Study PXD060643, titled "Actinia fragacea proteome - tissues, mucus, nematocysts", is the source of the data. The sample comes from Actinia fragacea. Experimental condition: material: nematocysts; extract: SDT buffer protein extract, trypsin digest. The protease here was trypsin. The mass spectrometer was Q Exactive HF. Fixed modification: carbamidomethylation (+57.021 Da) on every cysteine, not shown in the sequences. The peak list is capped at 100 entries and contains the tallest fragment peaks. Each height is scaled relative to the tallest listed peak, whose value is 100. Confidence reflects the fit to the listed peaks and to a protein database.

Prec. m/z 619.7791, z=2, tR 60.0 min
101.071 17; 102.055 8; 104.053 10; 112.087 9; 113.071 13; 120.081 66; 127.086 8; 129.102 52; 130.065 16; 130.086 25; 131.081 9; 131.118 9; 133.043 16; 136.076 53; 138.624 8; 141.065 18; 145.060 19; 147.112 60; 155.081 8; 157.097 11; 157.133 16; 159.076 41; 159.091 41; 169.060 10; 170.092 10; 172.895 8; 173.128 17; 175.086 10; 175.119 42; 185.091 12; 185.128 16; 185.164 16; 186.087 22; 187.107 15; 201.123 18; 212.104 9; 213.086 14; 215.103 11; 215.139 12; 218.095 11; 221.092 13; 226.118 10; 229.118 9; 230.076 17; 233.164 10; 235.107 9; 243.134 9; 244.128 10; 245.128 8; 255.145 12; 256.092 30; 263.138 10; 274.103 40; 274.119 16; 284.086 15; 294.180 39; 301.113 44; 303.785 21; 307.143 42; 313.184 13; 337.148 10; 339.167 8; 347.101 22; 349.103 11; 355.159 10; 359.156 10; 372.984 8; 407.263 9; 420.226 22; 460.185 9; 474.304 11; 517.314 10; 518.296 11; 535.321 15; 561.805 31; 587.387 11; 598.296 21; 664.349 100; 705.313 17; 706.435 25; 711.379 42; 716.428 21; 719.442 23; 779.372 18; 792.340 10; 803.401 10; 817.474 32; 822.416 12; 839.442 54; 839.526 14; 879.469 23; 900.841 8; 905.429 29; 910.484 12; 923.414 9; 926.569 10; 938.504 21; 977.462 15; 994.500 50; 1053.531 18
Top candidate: TGDWDPFLCK
Est. probability: 0.99
Theoretical neutral mass: 1237.5438 Da | Error: -0.1 ppm | Residues the ladder does not order: T1-G2, P6-F7
Ion assignments: imm F (120.081), y1-H2O (129.102), y1-NH3 (130.086), a2 (131.081), imm C(cam) (133.043), b2-H2O (141.065), y1 (147.112), b2 (159.076), imm W (159.091), b3-H2O (256.092), b3 (274.103), y2 (307.143), y3 (420.226), b4 (460.185), y5 (664.349), y6 (779.372)